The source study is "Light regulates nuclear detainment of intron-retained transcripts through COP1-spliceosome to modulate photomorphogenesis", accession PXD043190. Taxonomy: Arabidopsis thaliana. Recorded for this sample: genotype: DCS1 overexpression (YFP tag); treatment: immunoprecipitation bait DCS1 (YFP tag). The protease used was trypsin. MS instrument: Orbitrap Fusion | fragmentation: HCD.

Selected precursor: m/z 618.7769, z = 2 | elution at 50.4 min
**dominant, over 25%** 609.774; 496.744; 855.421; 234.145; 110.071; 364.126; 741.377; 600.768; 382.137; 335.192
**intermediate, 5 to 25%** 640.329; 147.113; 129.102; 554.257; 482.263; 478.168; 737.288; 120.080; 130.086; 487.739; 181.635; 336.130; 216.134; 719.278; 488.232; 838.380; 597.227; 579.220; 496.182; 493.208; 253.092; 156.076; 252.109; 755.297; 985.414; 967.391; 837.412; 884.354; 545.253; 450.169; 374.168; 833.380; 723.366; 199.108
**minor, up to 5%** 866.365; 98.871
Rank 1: EDHNTGTFTSK (prob. 0.99)
Formula: C51H77N15O21
Calculated mass: 1235.5418 Da
Share of listed intensity explained: 85%
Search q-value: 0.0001
Observed mass: 1235.539 Da
Cleavage: one end was not made by the enzyme
Peak assignments: {"110.071": "Imm-H", "120.080": "Imm-F", "129.102": "y(1)-18", "130.086": "y(1)-17", "147.113": "y(1)", "216.134": "y(2)-18", "234.145": "y(2)", "252.109": "internal-HN", "253.092": "internal-DH", "335.192": "y(3)", "364.126": "b(3)-18", "374.168": "internal-NTGT", "382.137": "b(3)", "478.168": "b(4)-18", "482.263": "y(4)", "487.739": "y(9)-18(2+)", "488.232": "y(9)-17(2+)", "493.208": "b(9)-18(2+)", "496.182": "b(4)", "496.744": "y(9)(2+)", "545.253": "y(10)-18(2+)", "554.257": "y(10)(2+)", "579.220": "b(5)-18", "597.227": "b(5)", "609.774": "p-18(2+)", "640.329": "y(6)", "723.366": "y(7)-18", "737.288": "b(7)-18", "741.377": "y(7)", "755.297": "b(7)", "837.412": "y(8)-18", "855.421": "y(8)", "884.354": "b(8)-18"}